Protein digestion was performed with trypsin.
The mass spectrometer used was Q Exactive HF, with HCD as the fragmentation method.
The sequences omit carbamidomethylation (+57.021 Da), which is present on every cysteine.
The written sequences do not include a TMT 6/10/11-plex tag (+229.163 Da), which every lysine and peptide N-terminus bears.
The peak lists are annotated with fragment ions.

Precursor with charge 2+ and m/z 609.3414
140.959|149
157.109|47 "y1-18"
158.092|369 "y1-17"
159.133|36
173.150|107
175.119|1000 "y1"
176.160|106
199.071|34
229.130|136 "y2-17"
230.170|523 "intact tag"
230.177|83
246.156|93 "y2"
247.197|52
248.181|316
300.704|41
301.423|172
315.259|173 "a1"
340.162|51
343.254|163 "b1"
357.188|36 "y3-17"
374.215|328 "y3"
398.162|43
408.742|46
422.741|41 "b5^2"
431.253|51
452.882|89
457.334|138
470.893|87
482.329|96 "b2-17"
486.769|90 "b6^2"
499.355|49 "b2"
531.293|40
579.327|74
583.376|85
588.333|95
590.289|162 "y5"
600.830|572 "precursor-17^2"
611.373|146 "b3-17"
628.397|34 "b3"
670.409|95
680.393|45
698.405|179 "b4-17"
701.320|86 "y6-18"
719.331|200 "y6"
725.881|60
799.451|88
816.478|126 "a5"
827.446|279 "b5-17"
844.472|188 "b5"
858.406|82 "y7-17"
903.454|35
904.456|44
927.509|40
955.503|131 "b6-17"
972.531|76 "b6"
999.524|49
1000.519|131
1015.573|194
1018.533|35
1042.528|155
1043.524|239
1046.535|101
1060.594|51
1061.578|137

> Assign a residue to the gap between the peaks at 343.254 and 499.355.
Measured gap 156.101 versus residue mass 156.101: a match to arginine (R).

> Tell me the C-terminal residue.
Arginine (R)

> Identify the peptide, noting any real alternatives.
LRESEQAR, probability 90%

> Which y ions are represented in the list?
y1, y2, y3, y5 and y6.

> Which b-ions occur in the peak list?
b1, b2, b3, b5 and b6.